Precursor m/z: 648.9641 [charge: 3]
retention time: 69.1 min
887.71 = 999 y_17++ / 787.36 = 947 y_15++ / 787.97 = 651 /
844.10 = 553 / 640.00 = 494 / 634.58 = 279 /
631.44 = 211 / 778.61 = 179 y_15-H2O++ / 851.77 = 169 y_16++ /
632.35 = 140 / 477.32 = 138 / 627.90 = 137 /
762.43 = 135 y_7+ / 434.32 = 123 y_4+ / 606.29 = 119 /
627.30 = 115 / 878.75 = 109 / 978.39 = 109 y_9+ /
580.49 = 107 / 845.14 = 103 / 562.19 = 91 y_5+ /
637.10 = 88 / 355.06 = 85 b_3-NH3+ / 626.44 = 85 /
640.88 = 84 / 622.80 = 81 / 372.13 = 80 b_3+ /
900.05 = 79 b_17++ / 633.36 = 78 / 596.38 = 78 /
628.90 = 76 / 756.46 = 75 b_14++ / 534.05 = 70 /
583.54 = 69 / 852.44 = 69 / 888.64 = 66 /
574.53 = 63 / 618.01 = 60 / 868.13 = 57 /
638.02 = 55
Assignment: (carb)-QAEPAAQEVSEEAQSEAK (prob. 75%)

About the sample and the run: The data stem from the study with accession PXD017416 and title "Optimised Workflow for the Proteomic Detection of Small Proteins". The sample was prepared from Bacillus subtilis subsp. subtilis str. 168. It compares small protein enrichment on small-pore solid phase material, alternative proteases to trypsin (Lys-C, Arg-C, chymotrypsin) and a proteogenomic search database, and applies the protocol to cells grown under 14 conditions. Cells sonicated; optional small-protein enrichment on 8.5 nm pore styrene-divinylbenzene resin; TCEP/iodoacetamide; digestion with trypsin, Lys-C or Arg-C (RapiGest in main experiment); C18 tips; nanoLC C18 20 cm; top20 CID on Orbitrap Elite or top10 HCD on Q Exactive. Conditions of this sample: strain: 168 trp+; material: cells; extract: Lys-C digest; method: LTQ Orbitrap Elite, CID. The protease here was trypsin. Dissociation method: CID. The fragment scans are low resolution (about ±0.5 m/z).